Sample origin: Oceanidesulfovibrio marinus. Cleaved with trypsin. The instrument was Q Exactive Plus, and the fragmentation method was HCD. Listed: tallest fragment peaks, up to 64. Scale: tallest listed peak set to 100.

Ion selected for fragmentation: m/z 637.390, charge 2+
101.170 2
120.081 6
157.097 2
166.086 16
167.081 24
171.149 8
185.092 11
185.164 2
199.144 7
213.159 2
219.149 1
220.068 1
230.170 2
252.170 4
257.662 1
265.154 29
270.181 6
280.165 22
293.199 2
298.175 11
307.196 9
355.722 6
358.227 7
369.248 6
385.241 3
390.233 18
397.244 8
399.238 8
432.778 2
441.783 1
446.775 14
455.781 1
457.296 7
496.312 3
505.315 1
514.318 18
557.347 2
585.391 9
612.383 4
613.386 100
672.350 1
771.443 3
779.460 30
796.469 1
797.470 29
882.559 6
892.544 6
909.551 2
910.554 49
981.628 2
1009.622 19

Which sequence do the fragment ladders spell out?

Precursor m/z 637.390 at 2+ works out to 1272.765 Da neutral mass.

b ladder (N-terminus first), start = proton (1.007):
b1 358.227: +357.220 = Q with the terminal +229.16
b2 457.296: +99.069 = V
b3 514.318: +57.022 = G
b4 613.386: +99.068 = V
b6 797.470: +184.084 = a mass that would fit P + S
b7 910.554: +113.084 = L/I
b8 1009.622: +99.068 = V
The last b ion falls 246.14 short of MH+ minus water, which corresponds to a mass that would fit F + V

These singly charged ions give only part of the sequence: [TMT6plex]-QVGV(184.084 Da)LV(246.14 Da). L is written for L/I.

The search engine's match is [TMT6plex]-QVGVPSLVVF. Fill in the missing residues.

184.084 Da is PS, whose residues add up to 184.085.
246.14 Da is VF, whose residues add up to 246.137.
The peptide's calculated mass is 1272.764 Da.

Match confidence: 99%
Interpreted peaks: 613.386 is b4, 910.554 is b7, 779.460 is b6-H2O, 265.154 is y2, 797.470 is b6, 167.081 is PS-H2O internal, 280.165 is PSL-H2O internal, 1009.622 is b8, 514.318 is b3, 166.086 is y1, 298.175 is PSL internal, 185.092 is PS internal, 585.391 is a4, 397.244 is VPSL internal, 171.149 is VV-CO internal, 199.144 is VV internal, 358.227 is b1, 457.296 is b2, 120.081 is imm(F), 892.544 is b7-H2O, 882.559 is a7, 496.312 is b3-H2O, 157.097 is VG internal, 230.170 is whole tag, 185.164 is LV-CO internal, 213.159 is LV internal, 981.628 is a8